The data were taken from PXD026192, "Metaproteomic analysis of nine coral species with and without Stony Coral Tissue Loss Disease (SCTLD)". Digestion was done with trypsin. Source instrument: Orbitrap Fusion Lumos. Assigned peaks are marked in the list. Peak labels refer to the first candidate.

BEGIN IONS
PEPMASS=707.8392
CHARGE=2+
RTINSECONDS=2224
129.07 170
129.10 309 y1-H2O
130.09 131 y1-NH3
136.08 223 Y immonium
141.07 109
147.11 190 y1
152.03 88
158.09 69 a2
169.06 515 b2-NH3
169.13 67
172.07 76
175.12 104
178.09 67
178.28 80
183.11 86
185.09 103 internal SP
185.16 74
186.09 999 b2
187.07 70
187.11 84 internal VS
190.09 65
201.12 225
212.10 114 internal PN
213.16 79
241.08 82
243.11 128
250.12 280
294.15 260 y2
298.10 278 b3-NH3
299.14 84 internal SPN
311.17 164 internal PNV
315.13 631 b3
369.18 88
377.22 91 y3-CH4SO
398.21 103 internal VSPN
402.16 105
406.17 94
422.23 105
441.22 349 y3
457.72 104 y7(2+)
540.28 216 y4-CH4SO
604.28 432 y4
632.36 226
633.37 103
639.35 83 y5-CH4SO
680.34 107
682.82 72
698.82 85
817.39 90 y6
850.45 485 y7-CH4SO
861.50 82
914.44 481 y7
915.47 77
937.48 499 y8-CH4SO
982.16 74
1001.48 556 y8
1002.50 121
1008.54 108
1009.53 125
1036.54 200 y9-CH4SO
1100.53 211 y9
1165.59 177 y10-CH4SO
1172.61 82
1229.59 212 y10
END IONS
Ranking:
1. GQEVSPNVYFM[Oxidation]K, 99%
Modifications: oxidation on M11 | Elemental formula: C63H95N15O20S | Calculated monoisotopic mass: 1413.6599 Da | Error: +2.8 ppm | Matched intensity: 71% | Precursor neutral mass: 1413.664 Da | Specificity: one end was not made by the enzyme | Order not fixed by the main ion series: G1-Q2, N7-V8